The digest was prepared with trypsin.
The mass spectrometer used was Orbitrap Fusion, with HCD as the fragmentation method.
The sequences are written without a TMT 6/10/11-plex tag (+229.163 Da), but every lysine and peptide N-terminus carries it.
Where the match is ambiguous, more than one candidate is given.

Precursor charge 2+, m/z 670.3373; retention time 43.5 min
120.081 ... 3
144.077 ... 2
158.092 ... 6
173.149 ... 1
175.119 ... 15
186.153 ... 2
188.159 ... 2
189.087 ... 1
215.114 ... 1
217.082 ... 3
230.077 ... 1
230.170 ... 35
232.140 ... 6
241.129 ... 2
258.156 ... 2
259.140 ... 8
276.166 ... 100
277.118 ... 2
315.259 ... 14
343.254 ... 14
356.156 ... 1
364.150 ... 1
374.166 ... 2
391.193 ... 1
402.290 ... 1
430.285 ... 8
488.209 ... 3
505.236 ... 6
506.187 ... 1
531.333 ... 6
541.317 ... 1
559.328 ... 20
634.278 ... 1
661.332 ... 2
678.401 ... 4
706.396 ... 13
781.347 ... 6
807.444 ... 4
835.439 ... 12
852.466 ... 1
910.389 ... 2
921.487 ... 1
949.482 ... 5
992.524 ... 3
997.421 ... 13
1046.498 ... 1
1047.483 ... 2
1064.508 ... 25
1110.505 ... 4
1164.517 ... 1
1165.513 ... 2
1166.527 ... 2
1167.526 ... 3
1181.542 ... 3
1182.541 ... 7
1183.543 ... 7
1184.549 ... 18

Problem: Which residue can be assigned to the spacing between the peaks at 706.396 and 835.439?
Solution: Observed difference: 129.043. Matching residue: glutamate (E). Residue mass: 129.043.

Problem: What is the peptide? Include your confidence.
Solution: ISEFENDTR (secure)

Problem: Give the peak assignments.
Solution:
120.081  imm F
158.092  y1-NH3
175.119  y1
189.087  int(SE-CO)
217.082  int(SE)
230.077  int(ND)
230.170  intact tag
258.156  y2-H2O
259.140  y2-NH3
276.166  y2
277.118  int(EF)
315.259  a1
343.254  b1
364.150  int(SEF)
374.166  y3-NH3
391.193  y3
402.290  a2
430.285  b2
488.209  y4-NH3
505.236  y4
506.187  int(FEND)
531.333  a3
541.317  b3-H2O
559.328  b3
634.278  y5
661.332  precursor-H2O++
678.401  a4
706.396  b4
781.347  y6
807.444  a5
835.439  b5
910.389  y7
921.487  a6
949.482  b6
997.421  y8
1046.498  b7-H2O
1047.483  b7-NH3
1064.508  b7

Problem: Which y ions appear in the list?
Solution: y1, y2, y3, y4, y5, y6, y7 and y8.

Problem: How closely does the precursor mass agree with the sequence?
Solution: -1.3 ppm, based on a calculated m/z of 670.3382.

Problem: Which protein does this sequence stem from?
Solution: GH07286p (Dmel\CG13850, Q9VD14), residues 133 to 141.

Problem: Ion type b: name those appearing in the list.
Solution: b1, b2, b3, b4, b5, b6 and b7.